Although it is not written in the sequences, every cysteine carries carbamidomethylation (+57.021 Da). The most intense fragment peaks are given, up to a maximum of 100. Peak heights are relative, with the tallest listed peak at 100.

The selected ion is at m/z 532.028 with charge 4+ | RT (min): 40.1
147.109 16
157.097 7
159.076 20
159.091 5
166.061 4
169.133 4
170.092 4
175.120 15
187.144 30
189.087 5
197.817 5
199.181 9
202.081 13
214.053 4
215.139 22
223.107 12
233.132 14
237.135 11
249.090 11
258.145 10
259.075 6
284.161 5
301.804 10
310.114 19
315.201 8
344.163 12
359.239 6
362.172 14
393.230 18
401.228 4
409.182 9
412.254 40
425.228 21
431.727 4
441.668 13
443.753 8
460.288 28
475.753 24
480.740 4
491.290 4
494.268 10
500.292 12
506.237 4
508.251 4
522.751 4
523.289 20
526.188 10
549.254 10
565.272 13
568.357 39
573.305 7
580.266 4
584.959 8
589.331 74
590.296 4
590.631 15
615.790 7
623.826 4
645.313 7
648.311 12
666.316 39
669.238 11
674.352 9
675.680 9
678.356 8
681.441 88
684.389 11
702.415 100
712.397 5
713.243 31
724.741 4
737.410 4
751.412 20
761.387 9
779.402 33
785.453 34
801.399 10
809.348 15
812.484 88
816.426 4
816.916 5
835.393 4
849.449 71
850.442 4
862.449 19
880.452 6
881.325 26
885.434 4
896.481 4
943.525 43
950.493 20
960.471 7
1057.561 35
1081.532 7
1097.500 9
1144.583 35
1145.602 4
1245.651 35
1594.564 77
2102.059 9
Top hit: TGVVHGDLTTSNMMLRPPAK (confident)
Modified residues: none | Formula: C90H153N27O28S2 | Calculated mass: 2124.0820 Da | Matched intensity: 37% | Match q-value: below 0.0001 | From protein: EKC/KEOPS complex subunit BUD32 (SMACR_06510, A0A8S8ZGG4) | Residues: 243-262 | Taxon: Sordaria macrospora | Precursor neutral mass: 2124.083 Da | Residues whose order the peaks leave open: T1-G2, G6-D7, P18-K20
Identified fragments:
- 159.076: b(2)
- 258.145: b(3)
- 310.114: int(HGD)
- 315.201: y(3)
- 409.182: int(VHGD)
- 412.254: y(4)
- 431.727: b(9)-H2O++
- 494.268: b(5)
- 568.357: y(5)
- 590.296: y(16)+++
- 648.311: b(7)-H2O
- 666.316: b(7)
- 681.441: y(6)
- 751.412: a(8)
- 761.387: b(8)-H2O
- 779.402: b(8)
- 812.484: y(7)
- 816.426: y(15)++
- 862.449: b(9)-H2O
- 880.452: b(9)
- 943.525: y(8)
- 1057.561: y(9)
- 1144.583: y(10)
- 1245.651: y(11)

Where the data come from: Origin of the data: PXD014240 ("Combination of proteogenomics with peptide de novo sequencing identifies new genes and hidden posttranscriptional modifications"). The sample was obtained from Sordaria macrospora. Experimental condition: strain: R19027 (wild type); genotype: wild type; genome: PRJNA391581; material: mycelium; time: 7 days; medium: BMM liquid medium; method: trypsin digestion, pH 8. Protein digestion was performed with trypsin.